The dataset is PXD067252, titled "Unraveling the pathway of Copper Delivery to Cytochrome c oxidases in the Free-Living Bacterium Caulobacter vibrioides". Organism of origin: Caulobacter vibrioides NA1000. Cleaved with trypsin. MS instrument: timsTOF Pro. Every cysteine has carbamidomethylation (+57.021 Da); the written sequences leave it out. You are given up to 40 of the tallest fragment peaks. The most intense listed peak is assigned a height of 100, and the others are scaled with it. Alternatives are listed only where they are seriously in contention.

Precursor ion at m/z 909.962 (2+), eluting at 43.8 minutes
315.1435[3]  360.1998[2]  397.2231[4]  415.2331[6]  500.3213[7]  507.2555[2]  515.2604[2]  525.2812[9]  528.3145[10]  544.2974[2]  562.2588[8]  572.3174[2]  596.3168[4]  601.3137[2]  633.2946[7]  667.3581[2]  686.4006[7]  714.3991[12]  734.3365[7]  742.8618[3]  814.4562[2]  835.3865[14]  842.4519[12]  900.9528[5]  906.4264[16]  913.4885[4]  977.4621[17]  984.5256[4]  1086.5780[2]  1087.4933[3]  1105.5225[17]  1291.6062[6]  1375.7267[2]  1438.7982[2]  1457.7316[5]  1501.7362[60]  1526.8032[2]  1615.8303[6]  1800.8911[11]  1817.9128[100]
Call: FGLPLWQAATTASDANR
Confidence: 99%
Calculated monoisotopic mass: 1817.9060 Da
Intensity explained: 64%
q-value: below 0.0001
Organism: Caulobacter vibrioides
Peak identities:
315.1435[3](internal WQ)  360.1998[2](y3)  397.2231[4](b4-H2O)  415.2331[6](b4)  500.3213[7](a5)  507.2555[2](unassigned)  515.2604[2](unassigned)  525.2812[9](internal PLWQ)  528.3145[10](b5)  544.2974[2](unassigned)  562.2588[8](y5)  572.3174[2](unassigned)  596.3168[4](internal PLWQA)  601.3137[2](unassigned)  633.2946[7](y6)  667.3581[2](internal PLWQAA)  686.4006[7](a6)  714.3991[12](b6)  734.3365[7](y7)  742.8618[3](y14-NH3^2)  814.4562[2](a7)  835.3865[14](y8)  842.4519[12](b7)  900.9528[5](prec-H2O^2)  906.4264[16](y9)  913.4885[4](b8)  977.4621[17](y10)  984.5256[4](b9)  1086.5780[2](unassigned)  1087.4933[3](y11-H2O)  1105.5225[17](y11)  1291.6062[6](y12)  1375.7267[2](unassigned)  1438.7982[2](unassigned)  1457.7316[5](unassigned)  1501.7362[60](y14)  1526.8032[2](unassigned)  1615.8303[6](unassigned)  1800.8911[11](unassigned)  1817.9128[100](unassigned)